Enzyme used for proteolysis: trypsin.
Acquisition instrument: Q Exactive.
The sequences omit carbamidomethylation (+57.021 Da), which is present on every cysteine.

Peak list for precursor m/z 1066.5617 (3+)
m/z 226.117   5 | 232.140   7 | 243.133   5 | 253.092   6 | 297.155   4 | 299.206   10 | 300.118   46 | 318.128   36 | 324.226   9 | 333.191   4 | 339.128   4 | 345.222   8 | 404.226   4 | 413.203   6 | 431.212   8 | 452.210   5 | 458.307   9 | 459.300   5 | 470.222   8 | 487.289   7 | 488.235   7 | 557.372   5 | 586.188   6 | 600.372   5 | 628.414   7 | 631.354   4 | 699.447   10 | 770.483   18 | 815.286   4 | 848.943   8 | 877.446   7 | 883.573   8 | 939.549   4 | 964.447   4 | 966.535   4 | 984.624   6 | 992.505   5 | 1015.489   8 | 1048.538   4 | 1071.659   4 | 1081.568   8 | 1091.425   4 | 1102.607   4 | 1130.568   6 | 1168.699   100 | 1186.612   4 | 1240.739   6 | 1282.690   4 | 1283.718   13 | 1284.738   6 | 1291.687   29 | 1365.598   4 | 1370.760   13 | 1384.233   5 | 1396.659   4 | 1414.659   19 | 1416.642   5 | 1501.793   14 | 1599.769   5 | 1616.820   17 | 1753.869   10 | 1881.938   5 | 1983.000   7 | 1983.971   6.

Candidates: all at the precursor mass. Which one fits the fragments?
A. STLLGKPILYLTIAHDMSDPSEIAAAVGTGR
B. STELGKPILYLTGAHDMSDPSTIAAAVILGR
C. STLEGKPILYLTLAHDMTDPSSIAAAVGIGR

B
Matched b and y ions by option: 4 for A, 30 for B and 12 for C.

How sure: confident, 99%
Peak annotations: y2 = 232.140 | int. EL = 243.133 | int. HD = 253.092 | int. LGK = 299.206 | b3-H2O = 300.118 | b3 = 318.128 | int. PIL = 324.226 | y3 = 345.222 | b4-H2O = 413.203 | b4 = 431.212 | y4 = 458.307 | b5-H2O = 470.222 | int. PILY = 487.289 | b5 = 488.235 | y5 = 557.372 | int. PILYL = 600.372 | y6 = 628.414 | y7 = 699.447 | y8 = 770.483 | b16^2 = 848.943 | y17^2 = 877.446 | y9 = 883.573 | b9 = 939.549 | y10 = 984.624 | b19^2 = 1015.489 | y21^2 = 1048.538 | y11 = 1071.659 | b10 = 1102.607 | y12 = 1168.699 | y23^2 = 1186.612 | y25-H2O^2 = 1282.690 | y13 = 1283.718 | y25^2 = 1291.687 | y14 = 1370.760 | y27^2 = 1384.233 | y15 = 1501.793 | y16 = 1616.820 | y17 = 1753.869 | y19 = 1881.938 | y20 = 1983.000